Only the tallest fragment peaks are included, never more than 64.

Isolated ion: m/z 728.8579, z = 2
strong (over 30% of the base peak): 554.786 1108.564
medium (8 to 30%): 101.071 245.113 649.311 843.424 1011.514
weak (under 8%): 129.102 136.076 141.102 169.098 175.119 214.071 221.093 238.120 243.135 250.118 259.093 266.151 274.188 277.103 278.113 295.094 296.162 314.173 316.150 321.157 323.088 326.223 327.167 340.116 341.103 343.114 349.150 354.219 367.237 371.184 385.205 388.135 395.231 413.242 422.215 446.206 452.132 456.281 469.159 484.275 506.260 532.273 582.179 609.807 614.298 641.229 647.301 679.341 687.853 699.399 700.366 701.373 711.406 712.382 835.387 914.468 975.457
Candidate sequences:
  YGQPPAPVDEEVR: confident, 99%
Mods: none
Formula: C64H97N17O22
Mass error: +1.3 ppm
Bonds covered: 9 of 12
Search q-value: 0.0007
Neutral mass: 1455.701 Da
Order not shown by the fragments: Y1-G2, P7-V8
Fragment annotation:
mz,ion
554.786,y10²⁺
1108.564,y10
1011.514,y9
843.424,y7
101.071,Q immonium
506.260,y9²⁺
349.150,b3
136.076,Y immonium
175.119,y1
422.215,y7²⁺
266.151,int(PPA)
274.188,y2
914.468,y8
609.807,y11-H2O²⁺
221.093,b2
532.273,y4
259.093,int(EE)
614.298,b6
446.206,b4
321.157,a3
141.102,int(PA-CO)
169.098,int(PA)
647.301,y5

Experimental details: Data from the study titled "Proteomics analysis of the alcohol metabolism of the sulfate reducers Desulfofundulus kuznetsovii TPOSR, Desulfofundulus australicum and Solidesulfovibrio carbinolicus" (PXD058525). Experimental condition: organism: Desulfofundulus kuznetsovii; strain: TPOSR; material: cells; genotype: wild type; treatment: electron donor: butanol; dose: 5 mM; medium: sulfate basal medium with cobalt and vitamin B12; time: mid-exponential phase; setting: 55 °C. Protein cleavage by trypsin. Instrument: Orbitrap Exploris 480 (fragmentation by HCD).